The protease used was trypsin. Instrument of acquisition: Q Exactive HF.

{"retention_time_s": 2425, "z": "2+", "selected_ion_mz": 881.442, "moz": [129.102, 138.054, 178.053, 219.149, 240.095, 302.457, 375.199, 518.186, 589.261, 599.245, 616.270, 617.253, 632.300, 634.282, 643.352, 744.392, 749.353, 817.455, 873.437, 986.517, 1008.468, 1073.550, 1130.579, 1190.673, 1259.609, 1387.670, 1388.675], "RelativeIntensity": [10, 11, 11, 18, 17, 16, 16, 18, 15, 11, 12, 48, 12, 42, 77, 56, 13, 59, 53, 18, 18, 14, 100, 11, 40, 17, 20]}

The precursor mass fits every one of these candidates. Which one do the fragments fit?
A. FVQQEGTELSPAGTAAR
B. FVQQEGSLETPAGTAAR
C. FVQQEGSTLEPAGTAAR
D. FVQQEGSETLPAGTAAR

Chosen: B (FVQQEGSLETPAGTAAR).

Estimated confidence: 99%
Explained peaks:
y7+: 643.35
y8+: 744.39
y9+: 873.44
y10+: 986.52
y11+: 1073.55
y12+: 1130.58
y13+: 1259.61
y14+: 1387.67
b3+: 375.20
b5+: 632.30
y15-H2O++: 749.35
a2+: 219.15
y14+ M+1: 1388.68